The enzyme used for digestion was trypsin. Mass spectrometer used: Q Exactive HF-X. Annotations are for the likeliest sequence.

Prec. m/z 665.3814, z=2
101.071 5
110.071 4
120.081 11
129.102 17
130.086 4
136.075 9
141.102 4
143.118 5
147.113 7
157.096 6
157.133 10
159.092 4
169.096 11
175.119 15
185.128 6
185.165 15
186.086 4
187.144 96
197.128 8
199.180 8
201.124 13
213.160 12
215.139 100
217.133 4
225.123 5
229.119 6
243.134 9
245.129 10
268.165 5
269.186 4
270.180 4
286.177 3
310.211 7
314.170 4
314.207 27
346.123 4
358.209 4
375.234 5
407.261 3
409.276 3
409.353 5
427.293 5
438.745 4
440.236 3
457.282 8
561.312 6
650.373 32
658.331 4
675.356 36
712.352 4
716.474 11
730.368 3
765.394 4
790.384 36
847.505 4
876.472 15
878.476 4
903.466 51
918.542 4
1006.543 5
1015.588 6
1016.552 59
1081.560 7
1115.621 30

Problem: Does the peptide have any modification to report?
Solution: No modification to report.

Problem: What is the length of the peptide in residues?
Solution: The peptide is 11 residues long.

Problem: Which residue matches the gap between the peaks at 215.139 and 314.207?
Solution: Difference 99.068, in line with valine (V) (residue mass 99.068).

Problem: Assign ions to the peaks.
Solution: y1 = 175.119, y3 = 375.234, y4 = 561.312, y5 = 675.356, y6 = 790.384, y7 = 903.466, y8 = 1016.552, y9 = 1115.621, b2 = 215.139, b3 = 314.207, b4 = 427.293, y3-NH3 = 358.209, y5-NH3 = 658.331, b2-H2O = 197.128, b4-H2O = 409.276, a2 = 187.144, internal-LV-CO = 185.165, internal-SL = 201.124, internal-LV = 213.160, internal-LD = 229.119, W immonium = 159.092

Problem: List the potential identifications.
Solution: TLVLLDNWSLR, high

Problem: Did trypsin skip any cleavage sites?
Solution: There are none.

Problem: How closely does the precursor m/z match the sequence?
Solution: The calculated m/z is 665.3799, so the error is +2.3 ppm.

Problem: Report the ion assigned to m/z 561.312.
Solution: The m/z 561.312 peak is y4, meaning the last 4 residues (WSLR), charge 1+.